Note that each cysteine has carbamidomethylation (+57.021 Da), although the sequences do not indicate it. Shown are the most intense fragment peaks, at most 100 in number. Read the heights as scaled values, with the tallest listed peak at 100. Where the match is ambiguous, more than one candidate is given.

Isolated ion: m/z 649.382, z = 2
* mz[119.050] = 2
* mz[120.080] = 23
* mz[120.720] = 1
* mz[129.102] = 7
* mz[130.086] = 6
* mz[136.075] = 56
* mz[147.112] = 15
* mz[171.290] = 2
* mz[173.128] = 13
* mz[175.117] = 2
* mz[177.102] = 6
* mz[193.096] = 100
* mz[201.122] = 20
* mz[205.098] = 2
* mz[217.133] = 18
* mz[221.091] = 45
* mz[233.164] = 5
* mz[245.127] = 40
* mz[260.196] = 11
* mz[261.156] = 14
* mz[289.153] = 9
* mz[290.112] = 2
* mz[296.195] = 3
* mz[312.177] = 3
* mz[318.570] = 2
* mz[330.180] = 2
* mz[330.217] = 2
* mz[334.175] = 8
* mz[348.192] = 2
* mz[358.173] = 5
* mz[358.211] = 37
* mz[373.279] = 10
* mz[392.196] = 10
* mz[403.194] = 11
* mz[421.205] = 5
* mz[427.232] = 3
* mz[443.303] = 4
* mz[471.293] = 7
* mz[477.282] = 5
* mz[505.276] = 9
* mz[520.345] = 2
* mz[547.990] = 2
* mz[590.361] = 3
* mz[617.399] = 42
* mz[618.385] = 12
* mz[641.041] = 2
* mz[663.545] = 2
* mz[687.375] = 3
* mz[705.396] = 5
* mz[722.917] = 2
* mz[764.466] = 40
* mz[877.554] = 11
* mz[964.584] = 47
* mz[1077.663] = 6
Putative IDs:
1) GYISLFPFLLK | 99%
Modifications: none
Calculated mass: 1296.7482 Da
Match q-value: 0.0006
Peak annotations:
- imm F, 120.080
- y1-H2O, 129.102
- y1-NH3, 130.086
- imm Y, 136.075
- y1, 147.112
- int IS-CO, 173.128
- a2, 193.096
- int IS, 201.122
- int FP-CO, 217.133
- b2, 221.091
- int FP, 245.127
- y2, 260.196
- int SLF-H2O, 330.180
- b3, 334.175
- int SLF, 348.192
- int LFP, 358.211
- y3, 373.279
- int FPF, 392.196
- b4-H2O, 403.194
- b4, 421.205
- int PFLL, 471.293
- int LFPF, 505.276
- y4, 520.345
- y5, 617.399
- y6, 764.466
- y7, 877.554
- y8, 964.584
- y9, 1077.663

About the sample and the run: Source species: Saccharomycopsis capsularis. The study asks whether the tRNA-Leu(CAG) gene retained in Saccharomycopsis yeasts takes part in translation of CUG codons, which are normally read as serine. This dataset holds proteomics of S. capsularis strain CBS5638 grown vegetatively, with peptide fractions and a whole cell lysate analysed to check whether CUG sites are translated as Ser or Leu. Experimental condition: strain: CBS5638; material: cells; time: 3 days (vegetative growth); medium: YPD agar. The enzyme used for digestion was trypsin. Analysis was carried out on Q Exactive. Fragment m/z values are singly charged equivalents where a charge could be assigned, and as recorded otherwise.